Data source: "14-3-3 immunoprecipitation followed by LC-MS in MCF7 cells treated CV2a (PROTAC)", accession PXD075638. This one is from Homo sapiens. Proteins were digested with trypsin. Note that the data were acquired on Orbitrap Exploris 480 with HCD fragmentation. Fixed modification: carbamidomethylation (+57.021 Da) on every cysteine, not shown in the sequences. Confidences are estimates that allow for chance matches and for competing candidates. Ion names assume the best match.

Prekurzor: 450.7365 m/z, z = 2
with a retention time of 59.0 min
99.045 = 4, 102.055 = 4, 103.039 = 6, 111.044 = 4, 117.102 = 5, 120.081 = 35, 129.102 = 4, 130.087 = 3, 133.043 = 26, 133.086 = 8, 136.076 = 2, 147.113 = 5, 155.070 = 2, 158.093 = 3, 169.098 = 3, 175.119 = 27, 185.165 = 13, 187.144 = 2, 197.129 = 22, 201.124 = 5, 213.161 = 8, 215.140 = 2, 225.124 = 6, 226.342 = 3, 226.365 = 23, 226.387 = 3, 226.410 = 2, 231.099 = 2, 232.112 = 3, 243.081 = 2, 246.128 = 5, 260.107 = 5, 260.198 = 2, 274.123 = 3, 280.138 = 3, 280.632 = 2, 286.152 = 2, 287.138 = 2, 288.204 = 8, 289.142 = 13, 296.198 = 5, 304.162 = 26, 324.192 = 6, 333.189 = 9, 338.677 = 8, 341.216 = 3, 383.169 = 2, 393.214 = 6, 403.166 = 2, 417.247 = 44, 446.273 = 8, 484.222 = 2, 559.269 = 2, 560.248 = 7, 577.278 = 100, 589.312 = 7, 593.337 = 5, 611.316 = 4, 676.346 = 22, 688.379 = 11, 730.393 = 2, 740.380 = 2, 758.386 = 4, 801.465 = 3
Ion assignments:
102.055 → E immonium
133.043 → C(cam) immonium
158.093 → y1-NH3
175.119 → y1
185.165 → internal LV-CO
197.129 → a2
213.161 → internal LV
225.124 → b2
232.112 → internal VC-CO
246.128 → internal CL-CO
260.107 → internal VC
274.123 → internal CL
280.138 → y4-H2O²⁺
280.632 → y4-NH3²⁺
286.152 → y2-H2O
287.138 → y2-NH3
289.142 → y4²⁺
296.198 → a3
304.162 → y2
324.192 → b3
338.677 → y5²⁺
403.166 → internal CLE
417.247 → y3
484.222 → b4
559.269 → y4-H2O
560.248 → y4-NH3
577.278 → y4
676.346 → y5
Peptide matches:
1. [Gln->pyro-Glu]-QLVCLER | fairly high
Mods: cyclisation to pyroglutamate on the N-terminus | Molecular formula: C38H65N11O12S | Calculated monoisotopic mass: 899.4535 Da | Precursor error: +5.5 ppm | Bond coverage: 5 of 6 | Protein: Protein phosphatase 1 regulatory subunit 3D (PPP1R3D, O95685) | Protein positions: 175-181